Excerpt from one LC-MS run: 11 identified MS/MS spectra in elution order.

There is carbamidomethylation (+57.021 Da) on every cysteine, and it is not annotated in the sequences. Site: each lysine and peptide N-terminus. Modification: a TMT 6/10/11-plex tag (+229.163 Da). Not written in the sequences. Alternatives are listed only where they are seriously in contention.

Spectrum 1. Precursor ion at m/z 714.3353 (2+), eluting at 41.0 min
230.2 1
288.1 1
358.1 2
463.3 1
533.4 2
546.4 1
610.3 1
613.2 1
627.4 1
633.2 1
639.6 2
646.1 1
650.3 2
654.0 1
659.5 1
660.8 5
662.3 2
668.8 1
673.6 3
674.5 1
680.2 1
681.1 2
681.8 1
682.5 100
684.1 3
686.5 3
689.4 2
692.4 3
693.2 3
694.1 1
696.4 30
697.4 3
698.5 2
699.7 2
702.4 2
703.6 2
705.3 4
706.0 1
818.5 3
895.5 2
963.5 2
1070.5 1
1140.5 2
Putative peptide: QSLMEM(+15.99)QCR
Assignment confidence: 90%
Other candidates: none
What each peak is:
818.5 b_5
705.3 precursor-H2O 2+

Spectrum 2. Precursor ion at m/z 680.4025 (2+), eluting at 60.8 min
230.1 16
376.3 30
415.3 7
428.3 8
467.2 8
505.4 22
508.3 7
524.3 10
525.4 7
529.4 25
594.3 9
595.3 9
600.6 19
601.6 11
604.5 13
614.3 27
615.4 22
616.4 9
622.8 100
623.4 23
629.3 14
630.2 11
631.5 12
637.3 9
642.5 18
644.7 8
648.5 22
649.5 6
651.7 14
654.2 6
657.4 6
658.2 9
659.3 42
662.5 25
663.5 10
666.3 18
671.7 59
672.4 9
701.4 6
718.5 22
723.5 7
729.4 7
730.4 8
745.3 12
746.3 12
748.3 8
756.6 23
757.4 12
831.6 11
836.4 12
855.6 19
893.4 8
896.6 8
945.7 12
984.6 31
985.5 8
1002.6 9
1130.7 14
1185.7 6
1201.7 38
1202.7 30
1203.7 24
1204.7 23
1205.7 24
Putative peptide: GQNLNVEK
Assignment confidence: 99%
Other candidates: none
What each peak is:
376.3 y_1
505.4 y_2
604.5 y_3
718.5 y_4
831.6 y_5
945.7 y_6
415.3 b_2
529.4 b_3
642.5 b_4
756.6 b_5
855.6 b_6
984.6 b_7
701.4 y_4-NH3
671.7 precursor-H2O 2+
757.4 b_5 13C
985.5 b_7 13C

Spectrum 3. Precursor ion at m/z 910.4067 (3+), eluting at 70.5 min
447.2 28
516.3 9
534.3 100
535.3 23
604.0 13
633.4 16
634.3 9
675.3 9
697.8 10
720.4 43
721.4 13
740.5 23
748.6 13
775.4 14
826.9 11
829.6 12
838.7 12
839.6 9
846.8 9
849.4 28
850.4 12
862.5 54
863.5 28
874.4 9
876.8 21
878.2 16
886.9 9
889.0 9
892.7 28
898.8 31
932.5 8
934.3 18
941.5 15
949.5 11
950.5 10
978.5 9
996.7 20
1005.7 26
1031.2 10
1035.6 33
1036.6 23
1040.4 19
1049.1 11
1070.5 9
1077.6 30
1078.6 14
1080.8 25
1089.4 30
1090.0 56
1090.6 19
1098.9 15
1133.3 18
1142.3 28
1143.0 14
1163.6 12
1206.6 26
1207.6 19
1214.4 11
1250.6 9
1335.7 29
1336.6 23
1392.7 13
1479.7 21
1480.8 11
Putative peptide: GTMDDISQEEGSSQGEESVSGSQR
Assignment confidence: 99%
Other candidates: none
What each peak is:
447.2 y_4
534.3 y_5
633.4 y_6
720.4 y_7
849.4 y_8
978.5 y_9
1035.6 y_10
1163.6 y_11
1250.6 y_12
697.8 y_14 2+
826.9 y_16 2+
934.3 y_18 2+
862.5 b_6
949.5 b_7
1077.6 b_8
1206.6 b_9
1335.7 b_10
1392.7 b_11
1479.7 b_12
740.5 b_12 2+
876.8 b_15 2+
1005.7 b_17 2+
1142.3 b_20 2+
1214.4 b_22 2+
516.3 y_5-H2O
1133.3 b_20-H2O 2+
535.3 y_5 13C
721.4 y_7 13C
850.4 y_8 13C
863.5 b_6 13C
1036.6 y_10 13C
1078.6 b_8 13C
1207.6 b_9 13C
1336.6 b_10 13C
1480.8 b_12 13C

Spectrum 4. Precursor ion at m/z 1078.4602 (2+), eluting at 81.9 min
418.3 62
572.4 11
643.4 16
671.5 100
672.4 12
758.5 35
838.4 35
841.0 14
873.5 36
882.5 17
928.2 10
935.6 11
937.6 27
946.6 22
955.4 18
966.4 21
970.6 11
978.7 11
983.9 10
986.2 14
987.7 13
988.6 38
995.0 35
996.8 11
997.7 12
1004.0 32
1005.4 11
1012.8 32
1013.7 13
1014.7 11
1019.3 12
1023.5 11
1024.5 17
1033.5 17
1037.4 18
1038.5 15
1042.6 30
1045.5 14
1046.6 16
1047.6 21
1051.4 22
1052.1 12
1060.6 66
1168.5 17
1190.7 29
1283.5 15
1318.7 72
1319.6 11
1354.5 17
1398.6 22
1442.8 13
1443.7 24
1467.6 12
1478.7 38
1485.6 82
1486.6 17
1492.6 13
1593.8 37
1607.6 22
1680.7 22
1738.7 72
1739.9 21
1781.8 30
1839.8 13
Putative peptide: STPGVSDDSDQCDSTQDI
Assignment confidence: 99%
Other candidates: none
What each peak is:
838.4 y_7
966.4 y_8
1168.5 y_10
1283.5 y_11
1398.6 y_12
1485.6 y_13
1738.7 y_16
1839.8 y_17
418.3 b_2
572.4 b_4
671.5 b_5
758.5 b_6
873.5 b_7
988.6 b_8
1190.7 b_10
1318.7 b_11
1478.7 b_12
1593.8 b_13
1680.7 b_14
1781.8 b_15
1467.6 y_13-H2O
970.6 b_8-H2O
643.4 a_5
672.4 b_5 13C
1319.6 b_11 13C
1486.6 y_13 13C
1739.9 y_16 13C

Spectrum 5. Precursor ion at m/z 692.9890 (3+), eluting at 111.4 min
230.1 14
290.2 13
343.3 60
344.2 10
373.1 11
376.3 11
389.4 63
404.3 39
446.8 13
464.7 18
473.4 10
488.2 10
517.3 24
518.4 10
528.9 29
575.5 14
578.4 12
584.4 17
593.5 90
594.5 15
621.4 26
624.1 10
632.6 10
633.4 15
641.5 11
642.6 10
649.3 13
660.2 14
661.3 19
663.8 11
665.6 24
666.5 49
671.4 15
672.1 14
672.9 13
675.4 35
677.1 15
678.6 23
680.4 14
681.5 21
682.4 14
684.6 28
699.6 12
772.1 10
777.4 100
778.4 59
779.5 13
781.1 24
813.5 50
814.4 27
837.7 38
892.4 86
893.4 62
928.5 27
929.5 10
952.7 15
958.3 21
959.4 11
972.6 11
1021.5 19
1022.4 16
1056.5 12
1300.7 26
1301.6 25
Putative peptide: IPDEEDQEDPYLNDR
Assignment confidence: 99%
Other candidates: none
What each peak is:
290.2 y_2
404.3 y_3
517.3 y_4
680.4 y_5
777.4 y_6
389.4 y_6 2+
892.4 y_7
446.8 y_7 2+
1021.5 y_8
575.5 y_9 2+
343.3 b_1
684.6 b_4
813.5 b_5
928.5 b_6
1056.5 b_7
528.9 b_7 2+
593.5 b_8 2+
1300.7 b_9
699.6 b_10 2+
781.1 b_11 2+
837.7 b_12 2+
584.4 b_8-H2O 2+
772.1 b_11-H2O 2+
518.4 y_4 13C
778.4 y_6 13C
814.4 b_5 13C
893.4 y_7 13C
929.5 b_6 13C
1301.6 b_9 13C

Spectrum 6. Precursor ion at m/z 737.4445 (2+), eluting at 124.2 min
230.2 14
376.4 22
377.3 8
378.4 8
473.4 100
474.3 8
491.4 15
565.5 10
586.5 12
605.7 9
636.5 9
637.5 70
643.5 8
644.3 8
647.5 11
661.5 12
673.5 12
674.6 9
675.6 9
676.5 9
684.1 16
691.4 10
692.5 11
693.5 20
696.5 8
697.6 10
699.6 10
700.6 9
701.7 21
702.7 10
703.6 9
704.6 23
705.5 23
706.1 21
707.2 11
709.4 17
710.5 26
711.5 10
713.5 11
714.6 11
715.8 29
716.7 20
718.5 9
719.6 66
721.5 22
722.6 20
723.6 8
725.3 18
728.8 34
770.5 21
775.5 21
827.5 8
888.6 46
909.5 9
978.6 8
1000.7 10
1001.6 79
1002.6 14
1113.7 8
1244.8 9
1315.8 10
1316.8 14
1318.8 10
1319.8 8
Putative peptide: MGTQQLIPK
Assignment confidence: 99%
Other candidates: none
What each peak is:
376.4 y_1
473.4 y_2
586.5 y_3
699.6 y_4
827.5 y_5
1113.7 y_8
647.5 b_4
775.5 b_5
888.6 b_6
1001.6 b_7
491.4 a_3
728.8 precursor-H2O 2+
474.3 y_2 13C
1002.6 b_7 13C

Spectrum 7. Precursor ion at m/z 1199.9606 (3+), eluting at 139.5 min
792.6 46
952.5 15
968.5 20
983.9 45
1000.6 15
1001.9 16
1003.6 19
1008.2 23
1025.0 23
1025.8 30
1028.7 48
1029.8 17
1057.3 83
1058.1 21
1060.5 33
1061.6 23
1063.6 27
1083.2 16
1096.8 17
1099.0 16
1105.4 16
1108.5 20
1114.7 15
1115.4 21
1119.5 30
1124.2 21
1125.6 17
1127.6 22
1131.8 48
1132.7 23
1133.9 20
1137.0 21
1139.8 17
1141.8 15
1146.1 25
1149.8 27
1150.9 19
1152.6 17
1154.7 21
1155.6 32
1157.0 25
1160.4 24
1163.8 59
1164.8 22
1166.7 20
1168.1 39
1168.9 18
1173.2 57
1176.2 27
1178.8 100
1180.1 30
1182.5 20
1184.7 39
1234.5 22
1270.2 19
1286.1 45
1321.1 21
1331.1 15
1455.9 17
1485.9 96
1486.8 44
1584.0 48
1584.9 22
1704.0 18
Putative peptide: ERESILAPSSGVQPTLAM(+15.99)PSVAAGGQNVTVTER
Assignment confidence: 90%
Other candidates: none
What each peak is:
1003.6 y_9
1060.5 y_10
1131.8 y_11
1485.9 y_15
1704.0 y_17
1008.2 y_20 2+
1321.1 y_27 2+
1028.7 b_7
1125.6 b_8
1455.9 b_12
1584.0 b_13
792.6 b_13 2+
983.9 b_17 2+
1057.3 b_18 2+
1234.5 b_22 2+
1114.7 y_11-NH3
1096.8 b_19-H2O 2+
1029.8 b_7 13C
1061.6 y_10 13C
1132.7 y_11 13C
1486.8 y_15 13C
1584.9 b_13 13C

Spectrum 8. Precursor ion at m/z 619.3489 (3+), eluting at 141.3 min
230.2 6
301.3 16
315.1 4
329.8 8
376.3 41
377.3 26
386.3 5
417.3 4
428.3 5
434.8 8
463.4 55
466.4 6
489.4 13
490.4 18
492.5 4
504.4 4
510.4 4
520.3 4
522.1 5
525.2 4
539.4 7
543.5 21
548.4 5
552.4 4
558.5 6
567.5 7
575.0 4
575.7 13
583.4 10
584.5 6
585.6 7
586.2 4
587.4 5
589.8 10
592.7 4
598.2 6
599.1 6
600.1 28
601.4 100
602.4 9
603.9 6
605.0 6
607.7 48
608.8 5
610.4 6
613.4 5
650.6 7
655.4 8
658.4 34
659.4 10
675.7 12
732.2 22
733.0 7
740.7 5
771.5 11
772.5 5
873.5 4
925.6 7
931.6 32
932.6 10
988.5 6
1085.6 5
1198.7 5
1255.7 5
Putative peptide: EDLALCPGLGPQK
Assignment confidence: 99%
Other candidates: none
What each peak is:
376.3 y_1
504.4 y_2
601.4 y_3
301.3 y_3 2+
925.6 y_7
463.4 y_7 2+
587.4 b_3
931.6 b_6
466.4 b_6 2+
1255.7 b_10
583.4 y_3-H2O
732.2 b_12-H2O 2+
329.8 y_4 2+ or b_4 2+
543.5 y_8 2+ or b_8 2+
600.1 y_9 2+ or b_9 2+
658.4 y_4 or b_4
771.5 y_5 or b_5
602.4 y_3 13C
932.6 b_6 13C

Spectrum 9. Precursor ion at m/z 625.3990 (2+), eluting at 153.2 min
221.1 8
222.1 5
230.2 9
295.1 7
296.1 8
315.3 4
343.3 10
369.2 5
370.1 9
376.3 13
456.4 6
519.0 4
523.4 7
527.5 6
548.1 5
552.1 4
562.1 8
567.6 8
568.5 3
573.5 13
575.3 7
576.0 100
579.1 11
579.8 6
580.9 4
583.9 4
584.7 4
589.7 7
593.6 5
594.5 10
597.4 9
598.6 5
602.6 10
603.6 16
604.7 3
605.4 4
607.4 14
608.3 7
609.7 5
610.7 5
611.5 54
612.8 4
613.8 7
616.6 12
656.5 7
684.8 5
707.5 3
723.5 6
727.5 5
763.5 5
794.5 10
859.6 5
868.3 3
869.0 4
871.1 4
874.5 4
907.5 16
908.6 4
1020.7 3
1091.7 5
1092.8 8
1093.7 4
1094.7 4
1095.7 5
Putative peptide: IIAEAFK
Assignment confidence: 99%
Other candidates: none
What each peak is:
376.3 y_1
523.4 y_2
594.5 y_3
723.5 y_4
794.5 y_5
907.5 y_6
343.3 b_1
456.4 b_2
527.5 b_3
656.5 b_4
727.5 b_5
874.5 b_6
315.3 a_1
616.6 precursor-H2O 2+
908.6 y_6 13C

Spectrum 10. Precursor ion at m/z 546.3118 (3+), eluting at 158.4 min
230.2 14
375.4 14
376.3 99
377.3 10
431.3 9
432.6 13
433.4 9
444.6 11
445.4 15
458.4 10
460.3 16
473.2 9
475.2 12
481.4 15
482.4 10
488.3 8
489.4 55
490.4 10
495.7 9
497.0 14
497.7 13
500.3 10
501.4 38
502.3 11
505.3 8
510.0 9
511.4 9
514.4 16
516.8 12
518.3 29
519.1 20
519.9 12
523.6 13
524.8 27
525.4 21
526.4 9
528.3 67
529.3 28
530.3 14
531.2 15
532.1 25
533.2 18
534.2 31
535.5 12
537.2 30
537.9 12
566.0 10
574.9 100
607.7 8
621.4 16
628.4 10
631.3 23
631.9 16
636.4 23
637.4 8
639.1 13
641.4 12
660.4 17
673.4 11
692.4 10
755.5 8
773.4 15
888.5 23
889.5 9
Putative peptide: SDEVIDLM(+15.99)IK
Assignment confidence: 99%
Other candidates: none
What each peak is:
376.3 y_1
489.4 y_2
636.4 y_3
660.4 b_4
773.4 b_5
888.5 b_6
501.4 b_7 2+
574.9 b_8 2+
377.3 y_1 13C
490.4 y_2 13C
637.4 y_3 13C
889.5 b_6 13C

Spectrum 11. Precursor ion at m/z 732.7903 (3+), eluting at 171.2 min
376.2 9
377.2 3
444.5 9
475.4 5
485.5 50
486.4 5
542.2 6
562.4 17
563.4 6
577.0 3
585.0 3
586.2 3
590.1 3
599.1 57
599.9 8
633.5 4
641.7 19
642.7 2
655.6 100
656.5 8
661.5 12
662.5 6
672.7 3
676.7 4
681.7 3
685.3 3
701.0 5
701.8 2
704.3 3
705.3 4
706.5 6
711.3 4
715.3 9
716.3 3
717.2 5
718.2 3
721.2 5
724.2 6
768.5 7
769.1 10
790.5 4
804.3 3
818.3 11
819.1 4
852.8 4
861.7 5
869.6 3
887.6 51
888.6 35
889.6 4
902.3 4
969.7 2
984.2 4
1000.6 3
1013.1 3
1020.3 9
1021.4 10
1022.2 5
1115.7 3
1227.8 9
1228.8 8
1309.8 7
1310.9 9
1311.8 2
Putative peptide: LKGPDINLPEVSVK
Assignment confidence: 99%
Other candidates: none
What each peak is:
376.2 y_1
475.4 y_2
562.4 y_3
661.5 y_4
790.5 y_5
887.6 y_6
444.5 y_6 2+
1000.6 y_7
1227.8 y_9
969.7 b_5
485.5 b_5 2+
599.1 b_7 2+
1309.8 b_8
655.6 b_8 2+
768.5 b_10 2+
818.3 b_11 2+
861.7 b_12 2+
869.6 y_6-H2O
377.2 y_1 13C
563.4 y_3 13C
662.5 y_4 13C
888.6 y_6 13C
1228.8 y_9 13C

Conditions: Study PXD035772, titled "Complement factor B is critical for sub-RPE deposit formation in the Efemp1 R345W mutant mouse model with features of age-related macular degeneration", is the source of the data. The sample material stems from Mus musculus. Cleaved with trypsin. Fragment spectra were generated by CID and measured on Orbitrap Fusion Lumos. Fragment m/z values are accurate only to about 0.5.